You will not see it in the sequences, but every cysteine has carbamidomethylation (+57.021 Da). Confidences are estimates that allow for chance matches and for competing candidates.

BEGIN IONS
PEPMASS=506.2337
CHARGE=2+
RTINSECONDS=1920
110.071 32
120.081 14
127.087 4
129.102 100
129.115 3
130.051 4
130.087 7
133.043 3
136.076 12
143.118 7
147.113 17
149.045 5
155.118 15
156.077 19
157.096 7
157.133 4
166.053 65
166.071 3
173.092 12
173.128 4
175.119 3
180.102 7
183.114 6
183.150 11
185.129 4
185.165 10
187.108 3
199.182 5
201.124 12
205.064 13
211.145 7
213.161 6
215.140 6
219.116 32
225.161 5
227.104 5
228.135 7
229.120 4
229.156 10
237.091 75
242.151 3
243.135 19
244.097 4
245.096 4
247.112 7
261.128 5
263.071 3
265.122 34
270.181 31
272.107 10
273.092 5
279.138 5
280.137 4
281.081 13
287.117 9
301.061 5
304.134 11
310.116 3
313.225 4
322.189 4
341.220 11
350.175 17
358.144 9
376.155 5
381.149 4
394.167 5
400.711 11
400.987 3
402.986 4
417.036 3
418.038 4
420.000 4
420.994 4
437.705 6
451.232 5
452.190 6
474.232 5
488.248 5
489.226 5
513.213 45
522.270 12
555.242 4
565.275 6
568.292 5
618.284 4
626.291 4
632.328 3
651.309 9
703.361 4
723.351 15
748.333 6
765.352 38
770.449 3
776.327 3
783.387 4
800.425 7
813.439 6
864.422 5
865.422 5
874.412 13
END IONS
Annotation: 120.081 is F immonium, 129.115 is R immonium, 183.114 is b2-CH4SO, 219.116 is a2, 247.112 is b2, 322.189 is y2, 451.232 is y3, 474.232 is precursor-CH4SO^2, 522.270 is y4, 651.309 is y5, 748.333 is y6-NH3, 765.352 is y6, 864.422 is y7, 865.422 is y7 iso1
Best candidate: M(ox)VNEAERF - 0.90
Modifications: oxidation on M1 | Chemical formula: C42H66N12O15S | Error: +3.7 ppm | Matched intensity: 14% | Organism: Danio rerio | Measured neutral mass: 1010.453 Da | Stretches of unproven order: R7-F8

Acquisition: The sample comes from Danio rerio. Sample conditions: material: gut; genotype: wild type. Digested with trypsin. Spectra were acquired by HCD fragmentation; the instrument was Orbitrap Exploris 480.